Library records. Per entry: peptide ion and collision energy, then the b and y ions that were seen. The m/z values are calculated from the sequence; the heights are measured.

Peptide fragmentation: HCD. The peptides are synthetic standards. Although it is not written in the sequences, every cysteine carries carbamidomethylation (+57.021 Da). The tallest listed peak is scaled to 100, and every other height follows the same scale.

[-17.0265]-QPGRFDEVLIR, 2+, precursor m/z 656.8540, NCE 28
175.119	100	y1
209.092	10	b2
288.203	15	y2
401.287	19	y3
422.215	13	b4
456.714	3	b8++
500.355	45	y4
513.256	3	b9++
552.812	9	y9++
569.283	4	b5
569.798	3	b10++
629.398	94	y5
684.310	100	b6
744.425	29	y6
813.353	43	b7
891.493	36	y7
912.421	38	b8
1025.505	56	b9
1138.589	50	b10

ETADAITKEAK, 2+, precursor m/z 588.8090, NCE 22
147.113	21	y1
218.150	100	y2
231.098	23	b2
302.135	5	b3
347.193	8	y3
380.732	12	y7++
417.162	19	b4
438.245	6	y8++
473.764	46	y9++
475.287	8	y4
488.199	14	b5
515.756	2	b10++
524.288	46	y10++
576.335	48	y5
601.283	15	b6
689.419	31	y6
702.330	2	b7
760.456	33	y7
830.425	5	b8
875.483	30	y8
946.520	39	y9
959.468	65	b9
1030.505	16	b10

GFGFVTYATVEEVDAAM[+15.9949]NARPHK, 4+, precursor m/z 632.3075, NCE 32
147.113	27	y1
205.097	53	b2
262.119	27	b3
381.224	17	y3
409.187	10	b4
435.224	10	y7++
470.743	13	y8++
506.261	27	y9++
508.255	13	b5
537.326	7	y4
563.775	53	y10++
608.363	7	y5
609.303	7	b6
613.309	47	y11++
677.830	57	y12++
722.406	23	y6
742.352	100	y13++
772.366	7	b7
791.886	37	y14++
842.410	40	y15++
843.404	30	b8
869.441	27	y7
877.928	30	y16++
940.478	17	y8
944.451	7	b9
959.460	20	y17++
1009.984	17	y18++
1011.515	13	y9
1126.542	17	y10

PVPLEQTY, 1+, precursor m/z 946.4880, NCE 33
182.081	13	y1
197.128	32	b2
283.129	17	y2
294.181	20	b3
407.265	11	b4
411.187	12	y3
536.308	9	b5
540.230	5	y4
664.366	7	b6
750.367	100	y6
765.414	5	b7
849.435	4	y7

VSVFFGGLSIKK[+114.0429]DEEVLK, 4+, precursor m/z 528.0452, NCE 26
147.113	4	y1
187.108	32	b2
260.197	3	y2
286.176	5	b3
359.265	2	y3
433.245	10	b4
434.914	6	y10+++
472.608	4	y11+++
488.308	2	y4
491.615	3	y12+++
510.623	6	y13+++
551.809	10	y8++
559.645	15	y14+++
580.313	2	b5
608.351	17	y9++
608.668	29	y15+++
617.350	3	y5
637.334	1	b6
641.691	10	y16+++
651.867	85	y10++
670.702	6	y17+++
694.356	8	b7
708.409	13	y11++
732.377	2	y6
736.920	25	y12++
765.430	100	y13++
838.965	79	y14++
912.499	54	y15++
974.515	2	y7

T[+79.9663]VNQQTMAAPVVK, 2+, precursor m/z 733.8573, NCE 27
147.113	24	y1
246.181	19	y2
281.090	3	b2
442.302	98	y4
513.340	40	y5
536.795	19	y10++
584.377	49	y6
593.816	27	y11++
715.417	47	y7
816.465	100	y8
944.523	62	y9
1072.582	82	y10
1186.625	26	y11
1285.693	10	y12

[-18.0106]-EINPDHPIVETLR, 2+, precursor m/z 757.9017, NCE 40
175.119	33	y1
225.123	8	b2
288.203	6	y2
339.166	28	b3
389.251	19	y3
414.253	6	y7++
482.782	6	y8++
518.293	10	y4
540.296	5	y9++
551.246	2	b5
588.822	3	y10++
617.362	16	y5
688.305	8	b6
730.446	11	y6
785.358	1	b7
827.499	100	y7
898.442	2	b8
964.557	17	y8
997.510	1	b9
1079.584	3	y9
1126.553	2	b10
1176.637	4	y10

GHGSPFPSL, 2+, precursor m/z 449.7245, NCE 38
110.071	19	imm(H)
132.102	29	y1
195.088	90	b2
218.601	16	b5++
219.134	38	y2
252.109	44	b3
292.135	3	b6++
316.187	59	y3
339.141	100	b4
436.194	43	b5
583.262	86	b6

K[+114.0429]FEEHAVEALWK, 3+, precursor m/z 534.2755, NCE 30
147.113	98	y1
333.192	81	y2
393.182	64	b5++
428.701	33	b6++
446.276	15	y3
477.264	47	y8++
478.235	16	b7++
517.313	31	y4
519.256	30	b3
541.785	27	y9++
542.757	41	b8++
578.275	45	b9++
606.306	80	y10++
634.817	20	b10++
646.356	91	y5
679.841	99	y11++
745.424	100	y6
816.461	80	y7
1211.605	15	y10
1268.627	14	b10

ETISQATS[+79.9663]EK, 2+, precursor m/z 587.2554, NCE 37
147.113	44	y1
231.098	100	b2
276.155	51	y2
344.182	9	b3
431.214	5	b4
443.154	20	y3
544.201	11	y4
615.239	59	y5
830.329	99	y7
943.413	14	y8